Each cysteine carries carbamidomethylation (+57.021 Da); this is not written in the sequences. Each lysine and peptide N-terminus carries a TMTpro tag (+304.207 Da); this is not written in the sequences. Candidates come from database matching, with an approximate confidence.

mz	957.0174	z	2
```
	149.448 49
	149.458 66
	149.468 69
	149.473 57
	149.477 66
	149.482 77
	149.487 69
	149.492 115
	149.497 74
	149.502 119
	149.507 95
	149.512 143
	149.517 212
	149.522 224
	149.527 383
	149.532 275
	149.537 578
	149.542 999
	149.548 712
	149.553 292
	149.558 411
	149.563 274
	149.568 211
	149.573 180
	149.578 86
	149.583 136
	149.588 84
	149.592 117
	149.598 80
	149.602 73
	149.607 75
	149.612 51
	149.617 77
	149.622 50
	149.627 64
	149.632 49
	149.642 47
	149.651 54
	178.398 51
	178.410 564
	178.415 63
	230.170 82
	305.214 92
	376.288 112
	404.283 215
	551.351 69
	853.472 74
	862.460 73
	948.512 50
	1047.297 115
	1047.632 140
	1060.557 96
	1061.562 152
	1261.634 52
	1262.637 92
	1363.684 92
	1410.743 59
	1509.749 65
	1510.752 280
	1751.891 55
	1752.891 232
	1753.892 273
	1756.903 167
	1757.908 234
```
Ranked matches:
1) VFTSNPTPAVLCFR (0.90)
Modifications: only the fixed ones
Molecular formula: C81[13C]7H138N20[15N]2O23S
Monoisotopic mass: 1912.0201 Da
Precursor mass error: +0.1 ppm
Matched intensity: 8%
Cleavages seen: 5 of 13
Measured neutral mass: 1912.020 Da
Interpreted peaks: 862.460 -> y(7), 1060.557 -> y(9) +PT, 1261.634 -> y(11) +SN, 1509.749 -> y(13) +FT, 404.283 -> b(1) +V, 551.351 -> b(2) +F, 853.472 -> b(5) +TSN, 376.288 -> a(1), 305.214 -> intact tag

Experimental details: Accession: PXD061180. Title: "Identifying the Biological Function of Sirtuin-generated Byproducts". The material is from Homo sapiens. The sample: strain: HCT116; material: cell lysate; extract: soluble fraction after 48-58 °C heat gradient; multiplexed treatments: water control, O-acetyl-ADP-ribose, ADP-ribose, nicotinamide, NAD, AMP (1 mM each). The protein sample was treated with trypsin for digestion. Fragmentation was carried out by HCD, with Orbitrap Fusion Lumos as the instrument.